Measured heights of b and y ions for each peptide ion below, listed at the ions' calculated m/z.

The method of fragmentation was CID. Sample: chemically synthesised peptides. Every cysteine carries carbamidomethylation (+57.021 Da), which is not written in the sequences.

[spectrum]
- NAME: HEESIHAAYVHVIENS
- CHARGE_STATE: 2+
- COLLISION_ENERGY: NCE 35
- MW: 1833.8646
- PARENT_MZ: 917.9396
peak_mz | Abund | assignment
267.1088 | 4 | b2
349.1354 | 3 | y3
396.1514 | 6 | b3
462.2195 | 7 | y4
480.7429 | 2 | y8²⁺
483.1834 | 5 | b4
516.2615 | 4 | y9²⁺
519.7356 | 6 | b9²⁺
551.7800 | 2 | y10²⁺
561.2878 | 3 | y5
569.2698 | 7 | b10²⁺
596.2675 | 10 | b5
620.3094 | 3 | y11²⁺
637.7993 | 74 | b11²⁺
676.8515 | 4 | y12²⁺
687.3335 | 100 | b12²⁺
698.3468 | 47 | y6
733.3264 | 23 | b6
743.8755 | 67 | b13²⁺
784.8888 | 13 | y14²⁺
797.4152 | 20 | y7
804.3635 | 25 | b7
808.3968 | 98 | b14²⁺
849.4101 | 9 | y15²⁺
865.4183 | 64 | b15²⁺
875.4006 | 33 | b8
960.4785 | 17 | y8
1031.5156 | 20 | y9
1038.4640 | 30 | b9
1102.5527 | 17 | y10
1137.5323 | 80 | b10
1239.6117 | 25 | y11
1274.5913 | 26 | b11
1352.6957 | 4 | y12
1373.6597 | 30 | b12
1439.7278 | 9 | y13
1486.7438 | 10 | b13
1568.7704 | 9 | y14
1615.7864 | 1 | b14

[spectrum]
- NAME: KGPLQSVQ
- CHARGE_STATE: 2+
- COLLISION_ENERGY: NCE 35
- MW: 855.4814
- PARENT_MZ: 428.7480
peak_mz | Abund | assignment
147.0764 | 39 | y1
246.1448 | 3 | y2
333.1768 | 12 | y3
355.7134 | 5 | b7²⁺
396.2605 | 9 | b4
461.2354 | 5 | y4
524.3191 | 15 | b5
611.3511 | 5 | b6
671.3723 | 1 | y6
710.4196 | 100 | b7

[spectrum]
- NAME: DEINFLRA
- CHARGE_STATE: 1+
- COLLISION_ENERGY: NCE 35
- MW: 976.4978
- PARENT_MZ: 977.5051
peak_mz | Abund | assignment
358.1609 | 2 | b3
472.2038 | 2 | b4
506.3085 | 4 | y4
619.2722 | 9 | b5
620.3515 | 2 | y5
732.3563 | 2 | b6
733.4355 | 51 | y6
862.4781 | 100 | y7
888.4574 | 15 | b7

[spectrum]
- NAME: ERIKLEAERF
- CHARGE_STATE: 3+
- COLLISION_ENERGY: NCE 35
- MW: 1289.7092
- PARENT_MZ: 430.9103
peak_mz | Abund | assignment
166.0863 | 8 | y1
261.6372 | 3 | y4²⁺
286.1510 | 8 | b2
320.7107 | 31 | b5²⁺
322.1874 | 15 | y2
385.2320 | 15 | b6²⁺
399.2350 | 13 | b3
420.7505 | 3 | b7²⁺
446.7480 | 3 | y7²⁺
451.2299 | 18 | y3
503.2900 | 8 | y8²⁺
522.2671 | 100 | y4
527.3300 | 54 | b4
563.3224 | 10 | b9²⁺
640.4141 | 5 | b5
651.3097 | 56 | y5
764.3937 | 8 | y6

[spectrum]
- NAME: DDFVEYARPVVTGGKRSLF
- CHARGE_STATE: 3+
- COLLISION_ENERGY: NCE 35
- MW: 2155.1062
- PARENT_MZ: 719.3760
peak_mz | Abund | assignment
231.0612 | 2 | b2
325.7029 | 1 | y5²⁺
378.1296 | 12 | b3
382.7243 | 2 | y7²⁺
433.2481 | 5 | y8²⁺
477.1980 | 4 | b4
482.7823 | 13 | y9²⁺
498.7247 | 1 | b8²⁺
522.3035 | 2 | y4
532.3166 | 1 | y10²⁺
547.2511 | 2 | b9²⁺
580.8430 | 5 | y11²⁺
596.7853 | 3 | b10²⁺
606.2406 | 8 | b5
646.3195 | 6 | b11²⁺
650.3984 | 4 | y5
658.8935 | 12 | y12²⁺
694.4120 | 21 | y13²⁺
696.8433 | 5 | b12²⁺
707.4199 | 6 | y6
753.8648 | 1 | b14²⁺
764.4413 | 10 | y7
769.3039 | 2 | b6
775.9437 | 43 | y14²⁺
817.9123 | 3 | b15²⁺
840.3410 | 100 | b7
865.4890 | 10 | y8
889.9992 | 49 | y16²⁺
895.9628 | 2 | b16²⁺
939.4789 | 2 | b17²⁺
963.5334 | 11 | y17²⁺
964.5574 | 9 | y9
996.0209 | 3 | b18²⁺
996.4421 | 10 | b8
1160.6786 | 4 | y11
1192.5634 | 3 | b10
1291.6317 | 2 | b11